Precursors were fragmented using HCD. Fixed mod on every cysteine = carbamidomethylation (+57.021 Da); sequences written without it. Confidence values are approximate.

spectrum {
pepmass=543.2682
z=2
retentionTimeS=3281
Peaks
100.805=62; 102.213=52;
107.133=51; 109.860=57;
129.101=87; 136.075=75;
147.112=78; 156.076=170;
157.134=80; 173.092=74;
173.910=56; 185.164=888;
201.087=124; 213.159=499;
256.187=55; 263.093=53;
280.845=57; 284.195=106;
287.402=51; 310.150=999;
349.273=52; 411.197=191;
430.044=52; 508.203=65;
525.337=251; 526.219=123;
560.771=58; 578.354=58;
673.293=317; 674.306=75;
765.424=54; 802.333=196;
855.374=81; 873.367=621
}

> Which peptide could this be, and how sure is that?
VLAEFDTPGH - near certain

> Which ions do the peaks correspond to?
- 156.08: y1
- 173.09: internal-AE-CO
- 185.16: a2
- 201.09: internal-AE
- 213.16: b2
- 284.20: b3
- 310.15: y3
- 411.20: y4
- 526.22: y5
- 673.29: y6
- 802.33: y7
- 873.37: y8